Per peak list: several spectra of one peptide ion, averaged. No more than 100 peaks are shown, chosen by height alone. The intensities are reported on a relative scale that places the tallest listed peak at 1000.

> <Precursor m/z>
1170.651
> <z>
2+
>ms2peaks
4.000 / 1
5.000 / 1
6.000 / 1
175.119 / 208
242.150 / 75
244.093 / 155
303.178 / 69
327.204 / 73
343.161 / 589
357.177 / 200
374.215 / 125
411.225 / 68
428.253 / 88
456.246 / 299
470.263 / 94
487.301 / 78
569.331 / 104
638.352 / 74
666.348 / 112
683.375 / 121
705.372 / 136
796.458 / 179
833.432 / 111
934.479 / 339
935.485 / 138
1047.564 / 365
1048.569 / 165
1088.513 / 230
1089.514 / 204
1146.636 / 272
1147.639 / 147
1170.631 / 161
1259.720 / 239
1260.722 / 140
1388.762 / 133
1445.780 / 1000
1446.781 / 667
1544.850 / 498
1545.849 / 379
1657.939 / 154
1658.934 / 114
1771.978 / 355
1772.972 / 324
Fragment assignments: y1 +R 175.119, y2 +Q 303.178, y3 +A 374.215, y4 +L 487.301, y6 +SM 705.372, y7 +Q 833.432, y8 +T 934.479, y9 +I 1047.564, y10 +V 1146.636, y11 +L 1259.720, y12 +E 1388.762, y13 +G 1445.780, y14 +V 1544.850, y15 +L 1657.939, y16 +N 1771.978, b3 +VDQ 343.161, b4 +L 456.246, b5 +I 569.331, b6 +N 683.375, b7 +L 796.458, b6-NH3 666.348, a4 428.253, int QL 242.150, int DQ 244.093, int NLV 327.204, int DQL 357.177, int DQLI 470.263, y8 isotope 935.485, y9 isotope 1048.569, y10 isotope 1147.639, y11 isotope 1260.722, y13 isotope 1446.781, y14 isotope 1545.849, y15 isotope 1658.934, y16 isotope 1772.972
Putative peptide: VDQLINLVGELVITQSMLAQR, probability 99%
Modifications: none; Formula: C102H178N28O32S; Theoretical neutral mass: 2339.2883 Da; Cleavages seen: 17 of 20; From protein: Chemotaxis protein CheA (cheA, P07363); Residues: 271-291; Species: Escherichia coli; Stretches of unproven order: V1-Q3, S16-M17

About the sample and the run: Origin (species): Escherichia coli. Dissociation method: HCD.